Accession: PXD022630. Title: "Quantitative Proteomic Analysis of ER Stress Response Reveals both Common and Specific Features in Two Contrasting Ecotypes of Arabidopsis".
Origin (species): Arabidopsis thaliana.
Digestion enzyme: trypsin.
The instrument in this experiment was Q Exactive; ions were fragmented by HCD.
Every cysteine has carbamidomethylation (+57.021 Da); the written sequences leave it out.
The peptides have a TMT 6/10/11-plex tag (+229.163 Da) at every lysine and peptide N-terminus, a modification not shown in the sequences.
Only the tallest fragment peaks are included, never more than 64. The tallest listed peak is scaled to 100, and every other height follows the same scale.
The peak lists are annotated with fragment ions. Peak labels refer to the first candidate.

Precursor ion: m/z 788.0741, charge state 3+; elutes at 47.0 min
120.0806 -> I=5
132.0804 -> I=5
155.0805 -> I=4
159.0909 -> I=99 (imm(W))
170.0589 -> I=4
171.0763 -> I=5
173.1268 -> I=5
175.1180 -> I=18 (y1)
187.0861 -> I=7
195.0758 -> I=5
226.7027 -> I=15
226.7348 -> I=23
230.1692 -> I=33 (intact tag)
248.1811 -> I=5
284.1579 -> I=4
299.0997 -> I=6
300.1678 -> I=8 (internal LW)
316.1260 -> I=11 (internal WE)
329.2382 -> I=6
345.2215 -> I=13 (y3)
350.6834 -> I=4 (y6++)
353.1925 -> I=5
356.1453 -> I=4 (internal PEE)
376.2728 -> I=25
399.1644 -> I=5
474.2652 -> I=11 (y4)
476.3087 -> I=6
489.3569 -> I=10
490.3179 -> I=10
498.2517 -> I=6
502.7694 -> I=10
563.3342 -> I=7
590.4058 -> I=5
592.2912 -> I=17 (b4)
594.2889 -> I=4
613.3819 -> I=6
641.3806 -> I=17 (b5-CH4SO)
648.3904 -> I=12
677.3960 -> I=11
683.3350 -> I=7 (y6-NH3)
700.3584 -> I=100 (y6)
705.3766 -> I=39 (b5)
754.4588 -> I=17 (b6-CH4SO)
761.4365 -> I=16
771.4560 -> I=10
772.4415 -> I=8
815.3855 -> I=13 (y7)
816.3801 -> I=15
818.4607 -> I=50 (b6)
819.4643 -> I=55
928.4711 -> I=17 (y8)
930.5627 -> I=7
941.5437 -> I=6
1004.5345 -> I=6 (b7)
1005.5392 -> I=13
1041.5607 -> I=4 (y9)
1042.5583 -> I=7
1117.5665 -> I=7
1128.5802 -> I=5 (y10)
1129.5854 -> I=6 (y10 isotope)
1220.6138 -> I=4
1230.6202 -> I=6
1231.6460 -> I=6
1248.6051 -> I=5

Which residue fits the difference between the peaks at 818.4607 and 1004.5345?
The residue matching the gap of 186.0738 is tryptophan (W), residue mass 186.0793.

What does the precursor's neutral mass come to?
Applying (m/z − 1.00728) × 3 yields 2361.200 Da.

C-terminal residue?
Arginine, i.e. R.

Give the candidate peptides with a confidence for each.
GM(+15.99)TGLLWETSLLDPEEGIR, probability 99%
Looks chimeric with: LFGTPNEEMWPGVSTLK (3+, m/z 788.76): 376.2728 [y1], 489.3569 [y2], 490.3179 [b2], 590.4058 [y3], 648.3904 [b4], 1117.5665 [b8], 1248.6051 [b9]